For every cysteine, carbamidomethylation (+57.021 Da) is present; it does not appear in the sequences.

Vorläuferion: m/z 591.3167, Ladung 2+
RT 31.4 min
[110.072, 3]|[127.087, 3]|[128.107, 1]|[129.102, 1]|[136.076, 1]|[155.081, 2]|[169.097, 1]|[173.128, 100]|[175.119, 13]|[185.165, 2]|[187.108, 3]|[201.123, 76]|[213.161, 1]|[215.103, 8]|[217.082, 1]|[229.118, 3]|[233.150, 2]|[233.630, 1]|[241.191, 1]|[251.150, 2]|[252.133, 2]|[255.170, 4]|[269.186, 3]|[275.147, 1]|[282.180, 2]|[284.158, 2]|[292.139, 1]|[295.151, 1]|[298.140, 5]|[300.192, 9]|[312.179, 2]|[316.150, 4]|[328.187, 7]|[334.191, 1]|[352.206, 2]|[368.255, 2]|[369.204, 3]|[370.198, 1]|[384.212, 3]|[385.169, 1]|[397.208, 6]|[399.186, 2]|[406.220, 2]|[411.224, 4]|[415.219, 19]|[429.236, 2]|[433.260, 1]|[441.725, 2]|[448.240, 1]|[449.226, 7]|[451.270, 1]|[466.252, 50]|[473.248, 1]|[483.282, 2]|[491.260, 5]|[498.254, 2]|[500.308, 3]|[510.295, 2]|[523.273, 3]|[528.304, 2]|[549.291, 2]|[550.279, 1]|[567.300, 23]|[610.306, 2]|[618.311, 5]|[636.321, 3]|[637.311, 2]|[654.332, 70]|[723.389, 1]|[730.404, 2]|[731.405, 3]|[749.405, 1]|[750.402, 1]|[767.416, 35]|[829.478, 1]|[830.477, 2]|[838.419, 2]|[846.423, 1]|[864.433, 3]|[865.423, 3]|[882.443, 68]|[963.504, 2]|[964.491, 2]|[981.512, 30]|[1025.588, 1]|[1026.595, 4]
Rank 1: SLVDLSTPGHR (very high, 99%)
Mods: none
Chemical formula: C50H84N16O17
Calculated mass: 1180.6200 Da
Explained intensity: 88%
Residues the ladder does not order: S1-L2, P8-G9
Ions assigned: 110.072: H immonium, 127.087: int. PG-CO, 155.081: int. PG, 173.128: a2, 175.119: y1, 185.165: int. LV-CO, 187.108: int. VD-CO, 201.123: b2, 213.161: int. LV, 215.103: int. VD, 229.118: int. DL, 275.147: y5-H2O^2, 282.180: b3-H2O, 292.139: int. PGH, 295.151: y2-NH3, 298.140: int. DLS-H2O, 300.192: b3, 312.179: y2, 316.150: int. DLS, 328.187: int. LVD, 384.212: y7^2, 397.208: b4-H2O, 415.219: b4, 441.725: y8^2, 448.240: y4-H2O, 449.226: y4-NH3, 466.252: y4, 491.260: y9^2, 500.308: a5, 510.295: b5-H2O, 528.304: b5, 549.291: y5-H2O, 567.300: y5, 636.321: y6-H2O, 637.311: y6-NH3, 654.332: y6, 749.405: y7-H2O, 767.416: y7, 864.433: y8-H2O, 865.423: y8-NH3, 882.443: y8, 963.504: y9-H2O, 964.491: y9-NH3, 981.512: y9

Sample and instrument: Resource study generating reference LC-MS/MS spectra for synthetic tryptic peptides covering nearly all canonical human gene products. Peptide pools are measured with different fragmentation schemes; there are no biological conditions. Conditions of this sample: run type: standard. Fragmentation was carried out by HCD. No biological sample was used; the peptides were synthesised.